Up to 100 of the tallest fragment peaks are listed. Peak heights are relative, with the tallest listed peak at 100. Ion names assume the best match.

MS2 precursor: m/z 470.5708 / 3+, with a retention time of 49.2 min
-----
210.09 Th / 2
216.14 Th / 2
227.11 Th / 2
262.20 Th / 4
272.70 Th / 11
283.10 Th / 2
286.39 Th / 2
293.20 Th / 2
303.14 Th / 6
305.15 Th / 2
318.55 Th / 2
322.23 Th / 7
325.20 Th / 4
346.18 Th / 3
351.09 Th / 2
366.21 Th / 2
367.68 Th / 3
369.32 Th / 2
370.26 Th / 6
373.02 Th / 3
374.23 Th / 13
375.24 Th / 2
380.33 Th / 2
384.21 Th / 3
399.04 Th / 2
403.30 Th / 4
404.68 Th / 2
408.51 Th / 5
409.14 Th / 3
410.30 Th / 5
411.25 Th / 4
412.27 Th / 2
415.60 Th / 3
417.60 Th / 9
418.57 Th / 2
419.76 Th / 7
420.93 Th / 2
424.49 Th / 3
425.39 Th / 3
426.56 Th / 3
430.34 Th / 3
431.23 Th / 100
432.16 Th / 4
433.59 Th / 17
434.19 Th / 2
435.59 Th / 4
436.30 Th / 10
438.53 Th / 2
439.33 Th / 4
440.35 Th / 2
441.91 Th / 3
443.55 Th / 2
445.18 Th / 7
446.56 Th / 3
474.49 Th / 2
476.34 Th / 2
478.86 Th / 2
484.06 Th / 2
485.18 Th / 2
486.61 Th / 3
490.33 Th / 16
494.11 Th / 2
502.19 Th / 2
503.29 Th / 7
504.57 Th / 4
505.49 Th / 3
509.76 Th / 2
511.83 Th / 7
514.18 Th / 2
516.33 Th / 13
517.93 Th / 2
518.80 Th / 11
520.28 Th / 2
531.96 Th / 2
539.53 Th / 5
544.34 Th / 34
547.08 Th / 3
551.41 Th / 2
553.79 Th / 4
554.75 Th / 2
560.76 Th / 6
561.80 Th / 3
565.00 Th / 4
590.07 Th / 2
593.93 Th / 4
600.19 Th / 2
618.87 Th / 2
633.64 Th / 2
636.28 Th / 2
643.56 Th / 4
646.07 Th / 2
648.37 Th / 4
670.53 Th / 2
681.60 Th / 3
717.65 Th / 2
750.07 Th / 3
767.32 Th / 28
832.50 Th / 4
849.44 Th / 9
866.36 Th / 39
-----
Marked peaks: y2 +QR 303.14; y3 +A 374.23; y4 +G 431.23; y5 +L 544.34; y5++ 272.70; y6++ +V 322.23; y8++ +PM 436.30; b2 +FN 262.20; b6 767.32; b7 +V 866.36; b7++ 433.59; b8++ +L 490.33; b9++ +G 518.80; y3 isotope 375.24; y4 isotope 432.16
Match: FNNYPMVLGAQR (99%)
Modified residues: none
Molecular formula: C63H96N18O17S
Theoretical neutral mass: 1408.6922 Da
Error: -1.1 ppm
Explained intensity: 53%
Bonds covered: 7 of 11
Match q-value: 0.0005
Protein: E3 ubiquitin-protein ligase TRIM21 (Trim21, D4ACF2)
Species: Rattus norvegicus
Observed mass: 1408.691 Da
Residues the ladder does not order: F1-N2, N3-Y4, P5-M6, Q11-R12

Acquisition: Affinity purification with several anti-TRPM7 antibodies and label-free quantitative MS identified proteins that co-purify with native TRPM7 channels from rodent brain and HEK293 cells. Target-unrelated control antibodies and TRPM7 knockout cells served as negative controls. The proteins had been digested by trypsin. MS instrument: LTQ Orbitrap Elite. Low-resolution MS/MS; allow 0.5 m/z on fragment masses.